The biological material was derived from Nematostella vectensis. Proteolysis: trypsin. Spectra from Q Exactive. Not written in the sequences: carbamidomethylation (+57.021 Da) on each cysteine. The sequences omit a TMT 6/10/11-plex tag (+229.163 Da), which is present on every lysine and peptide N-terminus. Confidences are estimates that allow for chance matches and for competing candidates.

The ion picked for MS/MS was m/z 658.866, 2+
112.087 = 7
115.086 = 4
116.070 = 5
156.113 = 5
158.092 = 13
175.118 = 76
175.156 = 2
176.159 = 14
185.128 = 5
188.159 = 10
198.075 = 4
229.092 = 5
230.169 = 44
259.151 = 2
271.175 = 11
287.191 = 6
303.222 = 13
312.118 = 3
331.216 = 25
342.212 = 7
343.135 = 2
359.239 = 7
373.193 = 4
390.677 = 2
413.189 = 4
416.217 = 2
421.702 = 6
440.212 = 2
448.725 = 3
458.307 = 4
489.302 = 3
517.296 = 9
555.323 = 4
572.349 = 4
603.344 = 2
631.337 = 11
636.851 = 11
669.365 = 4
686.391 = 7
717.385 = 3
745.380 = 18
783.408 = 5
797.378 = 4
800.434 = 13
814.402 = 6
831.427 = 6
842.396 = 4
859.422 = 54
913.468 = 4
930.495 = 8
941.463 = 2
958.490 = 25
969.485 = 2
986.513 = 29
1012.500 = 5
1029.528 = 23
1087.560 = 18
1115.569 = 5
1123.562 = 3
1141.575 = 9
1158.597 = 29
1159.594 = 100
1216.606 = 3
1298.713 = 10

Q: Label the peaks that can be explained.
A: y1 +R 175.118, y3 +AL 359.239, y4 +V 458.307, y5 +N 572.349, y6 +N 686.391, y7 +N 800.434, y8 +W 986.513, b1 +T 331.216, b2 +W 517.296, b3 +N 631.337, b4 +N 745.380, b5 +N 859.422, b6 +V 958.490, b7 +A 1029.528, y1-NH3 158.092, y2-NH3 271.175, y3-NH3 342.212, y5-NH3 555.323, y6-NH3 669.365, y7-NH3 783.408, y8-NH3 969.485, b5-NH3 842.396, b6-NH3 941.463, b7-NH3 1012.500, a1 303.222, a2 489.302, a3 603.344, a4 717.385, a5 831.427, a6 930.495, int(AL) 185.128, int(NN) 229.092, int(NNN) 343.135, imm(R-NH3) 112.087, intact tag 230.169

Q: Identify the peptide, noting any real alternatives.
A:
1. TWNNNVALR: firm, 99%

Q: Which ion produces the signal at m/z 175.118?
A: m/z 175.118 is identified as y1, representing the last residue (R), charge 1+.

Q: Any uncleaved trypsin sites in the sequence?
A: Missed sites: 0.

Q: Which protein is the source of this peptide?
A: NIDO domain-containing protein (NEMVEDRAFT_v1g221865, A7T3M4), residues 285 to 293; it is shared, with other genes numbering 1.

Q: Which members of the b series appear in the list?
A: b1, b2, b3, b4, b5, b6 and b7.